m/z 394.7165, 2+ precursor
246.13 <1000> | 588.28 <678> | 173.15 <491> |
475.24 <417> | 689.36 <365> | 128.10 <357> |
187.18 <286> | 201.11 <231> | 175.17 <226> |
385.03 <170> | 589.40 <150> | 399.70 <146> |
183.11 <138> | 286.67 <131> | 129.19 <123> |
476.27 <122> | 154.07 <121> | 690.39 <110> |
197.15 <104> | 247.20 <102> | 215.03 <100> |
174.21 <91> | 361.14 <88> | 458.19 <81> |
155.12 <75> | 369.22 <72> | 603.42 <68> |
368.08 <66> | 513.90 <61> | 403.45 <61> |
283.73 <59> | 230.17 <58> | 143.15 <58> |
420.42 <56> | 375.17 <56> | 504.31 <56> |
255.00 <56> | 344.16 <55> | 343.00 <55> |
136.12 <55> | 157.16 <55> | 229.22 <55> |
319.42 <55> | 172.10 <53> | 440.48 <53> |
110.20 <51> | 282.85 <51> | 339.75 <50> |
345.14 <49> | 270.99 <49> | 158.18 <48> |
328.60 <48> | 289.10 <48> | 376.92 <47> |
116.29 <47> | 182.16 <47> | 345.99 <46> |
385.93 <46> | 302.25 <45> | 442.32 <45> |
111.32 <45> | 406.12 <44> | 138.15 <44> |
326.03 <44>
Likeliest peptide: VTINDAR
Match probability: 0.99
Mods: none
Molecular formula: C32H57N11O12
Calculated monoisotopic mass: 787.4188 Da
Precursor mass error: -0.5 ppm
Backbone bonds with an ion: 6 of 6
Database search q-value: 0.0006
Protein's organism: Methylorubrum extorquens
Precursor neutral mass: 787.418 Da
Order not fixed by the main ion series: none
Peak labels: 175.17 (y1), 246.13 (y2), 361.14 (y3), 475.24 (y4), 588.28 (y5), 689.36 (y6), 201.11 (b2), 157.16 (y1-H2O), 344.16 (y3-NH3), 458.19 (y4-NH3), 183.11 (b2-H2O), 173.15 (a2), 476.27 (y4 isotope), 589.40 (y5 isotope), 690.39 (y6 isotope)

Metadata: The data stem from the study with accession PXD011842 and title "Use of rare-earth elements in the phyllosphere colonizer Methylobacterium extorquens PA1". The biological material was derived from Methylorubrum extorquens PA1. Sample details: strain: PA1; material: bacterial cells; setting: in planta (Arabidopsis thaliana phyllosphere). Proteins were digested with trypsin. Peptides were fragmented with HCD and the spectra were recorded on Orbitrap Fusion. Fragment masses are of low resolution, good to about 0.5 m/z.